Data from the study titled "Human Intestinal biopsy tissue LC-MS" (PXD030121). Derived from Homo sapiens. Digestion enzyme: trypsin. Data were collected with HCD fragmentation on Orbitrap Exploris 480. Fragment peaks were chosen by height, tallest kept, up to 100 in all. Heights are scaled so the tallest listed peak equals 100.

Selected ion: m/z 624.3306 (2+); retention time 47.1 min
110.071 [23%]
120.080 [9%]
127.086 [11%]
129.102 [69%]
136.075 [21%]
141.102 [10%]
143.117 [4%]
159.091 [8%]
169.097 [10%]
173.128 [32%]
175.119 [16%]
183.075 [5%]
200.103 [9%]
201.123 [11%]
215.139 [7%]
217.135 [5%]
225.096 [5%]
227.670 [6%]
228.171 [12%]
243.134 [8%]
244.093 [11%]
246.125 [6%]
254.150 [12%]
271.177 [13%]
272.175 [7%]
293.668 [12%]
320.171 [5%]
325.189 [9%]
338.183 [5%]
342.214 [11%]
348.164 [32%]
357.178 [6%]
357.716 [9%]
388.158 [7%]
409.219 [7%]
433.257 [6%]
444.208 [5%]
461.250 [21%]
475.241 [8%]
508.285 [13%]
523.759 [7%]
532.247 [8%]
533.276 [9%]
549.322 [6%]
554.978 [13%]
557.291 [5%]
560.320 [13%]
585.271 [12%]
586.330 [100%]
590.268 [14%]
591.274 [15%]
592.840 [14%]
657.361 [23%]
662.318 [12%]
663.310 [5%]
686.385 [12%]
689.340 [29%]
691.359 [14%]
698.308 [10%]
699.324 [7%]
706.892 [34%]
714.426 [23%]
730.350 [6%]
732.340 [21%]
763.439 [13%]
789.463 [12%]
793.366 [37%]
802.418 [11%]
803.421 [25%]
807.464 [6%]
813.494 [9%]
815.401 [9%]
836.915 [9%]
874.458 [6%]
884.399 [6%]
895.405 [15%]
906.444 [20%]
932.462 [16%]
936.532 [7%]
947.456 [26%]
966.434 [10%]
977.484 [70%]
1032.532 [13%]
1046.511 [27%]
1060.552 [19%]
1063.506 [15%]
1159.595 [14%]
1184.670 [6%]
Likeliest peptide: VK(carb)AIMEFNPR
ID confidence: 85%
Competing matches: (carb)-VKAIMEFNPR, probability 5%
The peaks do not settle the modification site.
PTMs: carbamylation on K2; Calculated monoisotopic mass: 1246.6492 Da; Explained intensity: 26%; Cleavages seen: 7 of 9; Order not shown by the fragments: V1-K2, F7-N8
Fragment assignments, assuming the first: b_5 (586.330), y_8 (977.484), y_6 (793.366), y_7 (906.444), y_1 (175.119), b_2 (271.177), b_5++ (293.668), b_2-NH3 (254.150), y_5 (662.318), b_3 (342.214), b_3-NH3 (325.189), immonium F (120.080), y_4 (533.276), y_2 (272.175)